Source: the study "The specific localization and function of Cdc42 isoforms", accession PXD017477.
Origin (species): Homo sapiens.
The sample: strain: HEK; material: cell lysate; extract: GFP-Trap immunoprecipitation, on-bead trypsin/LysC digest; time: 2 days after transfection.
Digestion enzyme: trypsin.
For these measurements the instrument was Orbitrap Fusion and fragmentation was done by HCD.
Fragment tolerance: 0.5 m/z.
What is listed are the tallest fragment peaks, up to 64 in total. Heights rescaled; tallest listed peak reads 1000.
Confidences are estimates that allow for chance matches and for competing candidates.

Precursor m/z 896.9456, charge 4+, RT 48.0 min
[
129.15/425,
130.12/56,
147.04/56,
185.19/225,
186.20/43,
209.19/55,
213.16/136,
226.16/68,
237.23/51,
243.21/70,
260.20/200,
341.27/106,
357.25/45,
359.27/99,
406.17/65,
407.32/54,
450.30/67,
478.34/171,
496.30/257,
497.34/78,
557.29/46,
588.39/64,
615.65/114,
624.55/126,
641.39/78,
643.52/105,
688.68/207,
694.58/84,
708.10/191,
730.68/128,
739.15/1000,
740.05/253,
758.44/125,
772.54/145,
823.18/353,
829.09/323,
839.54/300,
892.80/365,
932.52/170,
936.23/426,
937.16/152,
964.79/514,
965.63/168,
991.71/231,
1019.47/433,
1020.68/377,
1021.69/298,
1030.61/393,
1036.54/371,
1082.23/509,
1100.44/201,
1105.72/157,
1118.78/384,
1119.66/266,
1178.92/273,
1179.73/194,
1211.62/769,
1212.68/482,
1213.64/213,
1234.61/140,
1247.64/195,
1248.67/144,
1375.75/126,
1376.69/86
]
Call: VLQHYQESDKGEELGPGN(deam)VQKEVSSSFDHVIK
P(correct): 0.35
Other candidates: VLQHYQESDKGEELGPGNVQ(deam)KEVSSSFDHVIK (0.30); VLQHYQESDKGEELGPGNVQKEVSSSFDHVIK with an M+1 precursor (0.25)
Fragment annotation under the best match: 129.15 -> y1-18; 147.04 -> y1; 185.19 -> a2; 213.16 -> b2; 243.21 -> y2-17; 260.20 -> y2; 341.27 -> b3 or y3-18; 359.27 -> y3; 478.34 -> b4 or y4-18; 496.30 -> y4; 497.34 -> y4 isotope; 641.39 -> b5; 643.52 -> b11^2; 688.68 -> y12^2 or b19-18^3; 708.10 -> b12^2; 758.44 -> y6; 772.54 -> b13^2; 823.18 -> b22^3; 829.09 -> b14^2 or y23^3; 892.80 -> p-18^4; 932.52 -> y8; 936.23 -> y17^2; 964.79 -> y18^2; 1019.47 -> y9; 1030.61 -> b28^3; 1036.54 -> y28^3; 1082.23 -> y29^3; 1100.44 -> b9; 1105.72 -> b20^2; 1118.78 -> y10; 1119.66 -> y10 isotope; 1178.92 -> y22^2; 1211.62 -> b10-17; 1212.68 -> b10-17 isotope; 1247.64 -> y11; 1248.67 -> y11 isotope; 1375.75 -> y12; 1376.69 -> y12 isotope